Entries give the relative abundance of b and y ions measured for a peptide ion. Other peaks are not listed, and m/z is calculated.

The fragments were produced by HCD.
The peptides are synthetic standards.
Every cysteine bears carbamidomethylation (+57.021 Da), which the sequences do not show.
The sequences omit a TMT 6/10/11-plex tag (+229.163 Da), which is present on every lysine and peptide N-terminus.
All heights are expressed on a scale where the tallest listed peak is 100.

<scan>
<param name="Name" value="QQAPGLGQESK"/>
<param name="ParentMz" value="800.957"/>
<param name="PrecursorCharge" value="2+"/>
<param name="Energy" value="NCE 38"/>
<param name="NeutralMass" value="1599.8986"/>
<mz>358.229 376.276 463.308 486.287 522.798 557.324 558.317 592.350 654.377 711.399 720.409 777.430 824.483 881.504 890.514 947.536 1009.563 1044.589 1115.626 1138.605 1225.637 1243.684</mz>
<intensity>61 21 32 100 13 82 15 15 3 8 8 31 11 5 11 13 5 95 15 6 3 6</intensity>
<assignment>"b1" "y1" "y2" "b2" "y8^2" "b3" "y9^2" "y3" "b4" "b5" "y4" "y5" "b6" "b7" "y6" "y7" "b8" "y8" "y9" "b9" "b10" "y10"</assignment>
</scan>

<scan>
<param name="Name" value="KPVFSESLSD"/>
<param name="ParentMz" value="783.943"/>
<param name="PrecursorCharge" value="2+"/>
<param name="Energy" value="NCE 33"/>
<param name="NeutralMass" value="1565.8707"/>
<mz>221.077 334.161 509.328 573.850 587.428 617.366 673.908 717.424 930.618 980.457 1017.650 1146.692 1233.724</mz>
<intensity>9 2 14 53 21 100 28 21 5 2 2 6 7</intensity>
<assignment>"y2" "y3" "b5^2" "b6^2" "b1" "b7^2" "b8^2" "b9^2" "b4" "y9" "b5" "b6" "b7"</assignment>
</scan>

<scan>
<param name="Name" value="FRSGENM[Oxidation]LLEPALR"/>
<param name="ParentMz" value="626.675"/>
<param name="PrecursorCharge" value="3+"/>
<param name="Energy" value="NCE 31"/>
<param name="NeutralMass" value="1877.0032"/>
<mz>175.119 228.650 267.173 288.203 310.690 339.200 359.240 377.239 403.722 406.255 456.293 460.743 534.261 585.336 590.803 647.345 698.420 711.866 751.393 760.392 795.911 806.436 811.504 852.453 920.479 958.539 1067.514 1072.582 1201.625 1293.682 1422.725</mz>
<intensity>49 4 5 3 2 2 2 1 19 1 100 16 21 29 22 24 41 81 1 5 31 5 20 13 3 2 2 3 1 1 2</intensity>
<assignment>"y1" "y4^2" "b2^2" "y2" "b3^2" "b4^2" "y3" "b1" "b5^2" "y7^2" "y4" "b6^2" "b7^2" "y5" "b8^2" "b9^2" "y6" "b10^2" "y13^2" "b11^2" "b12^2" "b5" "y7" "b13^2" "b6" "y8" "b7" "y9" "y10" "b9" "b10"</assignment>
</scan>

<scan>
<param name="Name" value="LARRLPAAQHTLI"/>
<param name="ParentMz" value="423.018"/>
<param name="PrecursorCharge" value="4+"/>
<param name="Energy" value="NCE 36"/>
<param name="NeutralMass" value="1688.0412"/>
<mz>132.102 242.836 245.186 336.561 343.254 360.240 363.750 402.926 420.292 448.612 449.605 482.285 504.337 519.990 539.856 603.885 672.415</mz>
<intensity>8 2 9 1 1 5 4 100 1 33 1 2 4 1 18 81 5</intensity>
<assignment>"y1" "b4^3" "y2" "b7^3" "b1" "b8^3" "b4^2" "b9^3" "b5^2" "b10^3" "y12^3" "y9^2" "b7^2" "b12^3" "b8^2" "b9^2" "b10^2"</assignment>
</scan>

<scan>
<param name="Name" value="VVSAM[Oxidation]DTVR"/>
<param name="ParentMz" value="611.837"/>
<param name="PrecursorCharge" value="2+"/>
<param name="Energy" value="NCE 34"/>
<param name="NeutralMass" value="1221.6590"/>
<mz>175.119 274.187 329.239 375.235 428.307 490.262 515.339 586.376 708.334 733.412 795.367 848.439 894.435 949.486 1048.555</mz>
<intensity>52 8 52 100 25 6 9 15 3 5 8 20 16 7 4</intensity>
<assignment>"y1" "y2" "b1" "y3" "b2" "y4" "b3" "b4" "y6" "b5" "y7" "b6" "y8" "b7" "b8"</assignment>
</scan>

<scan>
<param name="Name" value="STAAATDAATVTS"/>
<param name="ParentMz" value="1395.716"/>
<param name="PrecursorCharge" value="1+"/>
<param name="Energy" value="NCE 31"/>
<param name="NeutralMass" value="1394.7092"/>
<mz>317.202 418.250 489.287 560.324 631.361 732.409 847.436 918.473 989.510 1090.558 1189.626 1290.674</mz>
<intensity>8 11 27 41 39 21 100 57 67 46 19 14</intensity>
<assignment>"b1" "b2" "b3" "b4" "b5" "b6" "b7" "b8" "b9" "b10" "b11" "b12"</assignment>
</scan>

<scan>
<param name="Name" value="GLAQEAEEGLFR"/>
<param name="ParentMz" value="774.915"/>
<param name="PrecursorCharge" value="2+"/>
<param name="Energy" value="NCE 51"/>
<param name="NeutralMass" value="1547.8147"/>
<mz>175.119 287.192 322.187 400.276 435.271 471.313 492.293 599.371 621.336 728.414 750.378 799.451 821.415 928.494 950.458 1057.536 1114.558</mz>
<intensity>76 100 13 71 4 69 24 60 8 48 2 14 4 9 1 3 1</intensity>
<assignment>"y1" "b1" "y2" "b2" "y3" "b3" "y4" "b4" "y5" "b5" "y6" "b6" "y7" "b7" "y8" "b8" "b9"</assignment>
</scan>

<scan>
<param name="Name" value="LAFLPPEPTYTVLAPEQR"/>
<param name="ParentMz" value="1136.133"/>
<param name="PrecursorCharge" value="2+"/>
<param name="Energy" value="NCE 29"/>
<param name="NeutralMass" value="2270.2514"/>
<mz>175.119 303.178 343.254 414.291 529.273 561.360 600.310 674.444 713.394 771.497 799.415 812.462 913.510 997.592 1274.674 1403.717 1500.769 1558.872 1597.822 1671.956 1710.906 1742.993 1857.974 1929.012</mz>
<intensity>2 4 10 14 6 47 3 82 2 3 21 1 1 5 13 2 11 1 100 2 9 3 6 5</intensity>
<assignment>"y1" "y2" "b1" "b2" "y4" "b3" "y5" "b4" "y6" "b5" "y14^2" "y7" "y8" "b7" "y11" "y12" "y13" "b12" "y14" "b13" "y15" "b14" "y16" "y17"</assignment>
</scan>